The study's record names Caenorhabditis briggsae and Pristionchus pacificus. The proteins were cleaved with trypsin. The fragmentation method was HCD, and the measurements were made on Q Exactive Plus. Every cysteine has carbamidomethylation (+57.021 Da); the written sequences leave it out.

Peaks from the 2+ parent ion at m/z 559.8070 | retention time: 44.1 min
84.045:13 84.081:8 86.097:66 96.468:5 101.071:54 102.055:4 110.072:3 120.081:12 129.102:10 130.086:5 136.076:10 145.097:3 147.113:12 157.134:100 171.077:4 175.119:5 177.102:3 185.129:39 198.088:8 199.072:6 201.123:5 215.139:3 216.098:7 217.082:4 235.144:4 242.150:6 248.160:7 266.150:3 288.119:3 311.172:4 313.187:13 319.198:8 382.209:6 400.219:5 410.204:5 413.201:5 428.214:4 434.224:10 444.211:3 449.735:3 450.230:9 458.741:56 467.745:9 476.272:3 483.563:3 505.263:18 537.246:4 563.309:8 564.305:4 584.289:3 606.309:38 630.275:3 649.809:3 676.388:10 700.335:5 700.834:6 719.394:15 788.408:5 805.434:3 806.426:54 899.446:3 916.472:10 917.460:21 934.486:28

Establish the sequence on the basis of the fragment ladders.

The precursor at m/z 559.8070, charge 2+, has a neutral mass of 1117.599 Da.

The y series goes from the C-terminus, and its starting value is water plus a proton (19.018):
y1 147.113: +128.095 = K
y2 248.160: +101.047 = T
y3 319.198: +71.038 = A
y4 434.224: +115.026 = D
y5 505.263: +71.039 = A
y6 606.309: +101.046 = T
y7 719.394: +113.085 = L/I
y8 806.426: +87.032 = S
y9 934.486: +128.060 = Q
Delta mass, final y ion to intact peptide (MH+): 184.12 = a gap that could be A + L/I

b ions: N-terminus first, starting mass one proton (1.007):
b2 185.129: +184.122 = a gap that could be A + L/I
b3 313.187: +128.058 = Q
b4 400.219: +87.032 = S

The steps fix [184.122]QSLTADATK, where a mass stands for residues that they leave open. I and L are not distinguished.

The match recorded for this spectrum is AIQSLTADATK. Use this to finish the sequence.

184.122: AI, 184.121 by calculation
The whole peptide comes to 1117.598 Da, against 1117.599 measured.

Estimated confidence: near certain
Marked peaks: a2 157.13 | imm(L/I) 86.10 | y9-H2O^2+ 458.74 | imm(Q) 101.07 | y8 806.43 | b2 185.13 | y6 606.31 | y9 934.49 | y9-NH3 917.46 | y5 505.26 | y7 719.39 | b3 313.19 | imm(Q-NH3) 84.05 | y1 147.11 | y4 434.22 | y9-H2O 916.47 | y1-H2O 129.10 | y9^2+ 467.75 | y3 319.20 | int(QS-H2O) 198.09 | imm(K-NH3) 84.08 | y2 248.16 | int(QS) 216.10 | int(IQ) 242.15 | b4-H2O 382.21 | b4 400.22 | y1-NH3 130.09 | int(SL) 201.12 | y8-H2O 788.41 | int(TAD) 288.12 | int(LT) 215.14